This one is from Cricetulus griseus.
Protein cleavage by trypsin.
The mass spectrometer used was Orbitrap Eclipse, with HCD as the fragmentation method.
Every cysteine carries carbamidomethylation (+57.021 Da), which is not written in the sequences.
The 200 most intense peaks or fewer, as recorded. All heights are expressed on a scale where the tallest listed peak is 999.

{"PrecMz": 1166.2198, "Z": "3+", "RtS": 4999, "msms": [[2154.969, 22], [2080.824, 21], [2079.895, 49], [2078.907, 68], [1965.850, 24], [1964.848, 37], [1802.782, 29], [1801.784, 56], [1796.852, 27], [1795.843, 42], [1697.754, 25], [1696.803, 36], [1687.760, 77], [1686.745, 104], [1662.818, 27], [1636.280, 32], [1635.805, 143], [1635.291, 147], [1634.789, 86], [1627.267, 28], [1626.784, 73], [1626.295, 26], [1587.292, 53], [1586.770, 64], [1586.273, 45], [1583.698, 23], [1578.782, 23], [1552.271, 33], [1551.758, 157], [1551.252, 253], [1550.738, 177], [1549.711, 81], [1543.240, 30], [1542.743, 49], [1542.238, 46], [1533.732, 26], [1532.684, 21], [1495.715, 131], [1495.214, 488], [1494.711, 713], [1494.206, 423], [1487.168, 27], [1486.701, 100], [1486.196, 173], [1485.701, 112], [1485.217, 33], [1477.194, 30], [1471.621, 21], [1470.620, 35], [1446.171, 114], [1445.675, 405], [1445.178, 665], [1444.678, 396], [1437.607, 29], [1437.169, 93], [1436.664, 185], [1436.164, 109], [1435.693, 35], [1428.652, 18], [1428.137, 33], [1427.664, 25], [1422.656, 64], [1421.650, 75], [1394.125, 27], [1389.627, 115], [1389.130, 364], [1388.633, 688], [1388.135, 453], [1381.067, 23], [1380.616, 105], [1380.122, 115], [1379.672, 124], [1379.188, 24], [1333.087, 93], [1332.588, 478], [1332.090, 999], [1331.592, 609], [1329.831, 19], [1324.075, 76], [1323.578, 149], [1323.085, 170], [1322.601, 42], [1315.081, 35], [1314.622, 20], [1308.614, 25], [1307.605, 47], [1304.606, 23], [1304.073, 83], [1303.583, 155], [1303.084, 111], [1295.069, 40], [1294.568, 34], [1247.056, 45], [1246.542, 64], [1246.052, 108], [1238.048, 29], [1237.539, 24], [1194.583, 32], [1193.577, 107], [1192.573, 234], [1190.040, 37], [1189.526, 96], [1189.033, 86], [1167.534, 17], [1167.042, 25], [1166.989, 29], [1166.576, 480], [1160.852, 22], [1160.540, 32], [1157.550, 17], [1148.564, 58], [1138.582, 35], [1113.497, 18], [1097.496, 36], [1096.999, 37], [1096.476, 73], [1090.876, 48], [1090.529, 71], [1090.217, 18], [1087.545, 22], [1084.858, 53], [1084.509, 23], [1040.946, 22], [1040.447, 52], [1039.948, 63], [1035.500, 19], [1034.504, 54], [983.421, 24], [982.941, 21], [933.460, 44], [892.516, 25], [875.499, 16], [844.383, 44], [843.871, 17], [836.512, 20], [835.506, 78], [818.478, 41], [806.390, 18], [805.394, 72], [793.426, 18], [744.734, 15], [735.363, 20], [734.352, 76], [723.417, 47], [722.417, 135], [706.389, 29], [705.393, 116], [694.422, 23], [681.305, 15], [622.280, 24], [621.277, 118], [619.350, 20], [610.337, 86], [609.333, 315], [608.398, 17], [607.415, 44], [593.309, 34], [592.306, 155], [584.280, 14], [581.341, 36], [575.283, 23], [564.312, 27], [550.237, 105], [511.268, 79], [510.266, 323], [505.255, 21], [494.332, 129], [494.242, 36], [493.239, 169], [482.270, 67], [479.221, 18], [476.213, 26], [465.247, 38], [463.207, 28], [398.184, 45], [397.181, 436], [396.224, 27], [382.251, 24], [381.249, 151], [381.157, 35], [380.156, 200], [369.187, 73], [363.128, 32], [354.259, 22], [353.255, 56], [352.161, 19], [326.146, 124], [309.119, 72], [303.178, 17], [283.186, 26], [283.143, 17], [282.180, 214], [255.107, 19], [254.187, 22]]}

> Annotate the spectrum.
303.178 y2, 463.207 y3, 550.237 y4, 621.277 y5, 734.352 y6, 805.394 y7, 933.460 y8, 1034.504 y9, 1192.573 y11, 1307.605 y12, 1421.650 y13, 1549.711 y14, 1686.745 y15, 843.871 y15^2+, 1801.784 y16, 1964.848 y17, 982.941 y17^2+, 2078.907 y18, 1039.948 y18^2+, 1096.476 y19^2+, 1160.540 y20^2+, 1189.033 y21^2+, 1246.052 y22^2+, 1303.084 y23^2+, 1331.592 y24^2+, 1388.135 y25^2+, 1444.678 y26^2+, 1494.206 y27^2+, 1550.738 y28^2+, 1586.273 y29^2+, 1634.789 y30^2+, 326.146 b3, 397.181 b4, 510.266 b5, 609.333 b6, 722.417 b7, 835.506 b8, 892.516 b9, 1532.684 y14-NH3, 1237.539 y22-NH3^2+, 1294.568 y23-NH3^2+, 1322.601 y24-H2O^2+, 1323.085 y24-NH3^2+, 1435.693 y26-H2O^2+, 1436.164 y26-NH3^2+, 1485.217 y27-H2O^2+, 1485.701 y27-NH3^2+, 1542.238 y28-NH3^2+, 1626.295 y30-NH3^2+, 309.119 b3-NH3, 380.156 b4-NH3, 493.239 b5-NH3, 592.306 b6-NH3, 705.393 b7-NH3, 818.478 b8-NH3, 875.499 b9-NH3, 369.187 a4, 482.270 a5, 581.341 a6, 694.422 a7, 282.180 internal PAI, 381.249 internal PAIV, 396.224 internal NPAI, 494.332 internal PAIVI, 607.415 internal PAIVII, 283.186 internal PAI iso1, 381.157 b4-NH3 iso1, 382.251 internal PAIV iso1, 398.184 b4 iso1, 494.242 b5-NH3 iso1, 511.268 b5 iso1, 593.309 b6-NH3 iso1, 610.337 b6 iso1, 622.280 y5 iso1, 723.417 b7 iso1, 806.390 y7 iso1, 836.512 b8 iso1, 1035.500 y9 iso1, 1040.447 y18^2+ iso1, 1040.946 y18^2+ iso2, 1189.526 y21^2+ iso1, 1193.577 y11 iso1, 1194.583 y11 iso2, 1238.048 y22-NH3^2+ iso1, 1295.069 y23-NH3^2+ iso1, 1303.583 y23^2+ iso1, 1308.614 y12 iso1, 1323.578 y24-NH3^2+ iso1, 1324.075 y24-NH3^2+ iso2, 1332.090 y24^2+ iso1, 1332.588 y24^2+ iso2, 1333.087 y24^2+ iso3, 1388.633 y25^2+ iso1, 1389.130 y25^2+ iso2, 1389.627 y25^2+ iso3, 1422.656 y13 iso1, 1436.664 y26-NH3^2+ iso1, 1437.169 y26-NH3^2+ iso2, 1445.178 y26^2+ iso1, 1445.675 y26^2+ iso2, 1446.171 y26^2+ iso3, 1486.196 y27-NH3^2+ iso1, 1486.701 y27-NH3^2+ iso2, 1494.711 y27^2+ iso1, 1495.214 y27^2+ iso2, 1495.715 y27^2+ iso3, 1542.743 y28-NH3^2+ iso1, 1543.240 y28-NH3^2+ iso2, 1551.252 y28^2+ iso1, 1551.758 y28^2+ iso2, 1552.271 y28^2+ iso3, 1586.770 y29^2+ iso1, 1626.784 y30-NH3^2+ iso1, 1635.291 y30^2+ iso1, 1635.805 y30^2+ iso2, 1687.760 y15 iso1, 1802.782 y16 iso1, 1965.850 y17 iso1, 2079.895 y18 iso1

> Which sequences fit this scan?
NNPAIVIIGNNGQINYDHQNDGTTQALASCQR
Est. probability: 99%
Lower-ranked matches: none